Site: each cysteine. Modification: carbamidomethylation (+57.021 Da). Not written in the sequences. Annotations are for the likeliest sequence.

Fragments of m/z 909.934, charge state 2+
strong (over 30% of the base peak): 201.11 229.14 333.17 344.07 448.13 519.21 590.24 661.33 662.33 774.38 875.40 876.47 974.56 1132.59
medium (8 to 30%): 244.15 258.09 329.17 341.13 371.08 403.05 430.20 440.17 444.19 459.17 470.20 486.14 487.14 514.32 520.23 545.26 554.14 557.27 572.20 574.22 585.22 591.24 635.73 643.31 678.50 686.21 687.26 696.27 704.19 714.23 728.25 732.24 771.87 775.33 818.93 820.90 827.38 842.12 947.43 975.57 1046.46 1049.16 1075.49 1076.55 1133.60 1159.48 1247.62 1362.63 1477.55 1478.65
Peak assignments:
mz,ion
333.17,y3 +GEK
448.13,y4 +D
519.21,y5 +A
590.24,y6 +A
661.33,y7 +A
774.38,y8 +I
875.40,y9 +T
974.56,y10 +V
1075.49,y11 +T
1132.59,y12 +G
1247.62,y13 +D
1362.63,y14 +D
1477.55,y15 +D
229.14,b2 +ID
572.20,b5 +IDD
687.26,b6 +D
258.09,y2-H2O
430.20,y4-H2O
643.31,y7-H2O
554.14,b5-H2O
827.38,b8-H2O
201.11,a2
520.23,y5+i
591.24,y6+i
662.33,y7+i
775.33,y8+i
876.47,y9+i
975.57,y10+i
1076.55,y11+i
1133.60,y12+i
1478.65,y15+i
Possible sequences: {"IDIDDDGTVTIAAADGEK": "high, 99%"}
Formula: C75H123N19O33
Calculated monoisotopic mass: 1817.8531 Da
Bond coverage: 14 of 17
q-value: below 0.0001
Source protein: Polyribonucleotide nucleotidyltransferase (pnp, Q115K2)
Position in protein: 597-614
Precursor neutral mass: 1817.853 Da

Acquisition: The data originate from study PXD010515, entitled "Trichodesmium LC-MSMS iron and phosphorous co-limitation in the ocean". Taxonomy: Trichodesmium erythraeum IMS101. Sample conditions: strain: IMS101. Proteolysis: trypsin. The peptides were measured on Orbitrap Fusion. Fragments were measured at unit resolution, so match them within 0.5 m/z.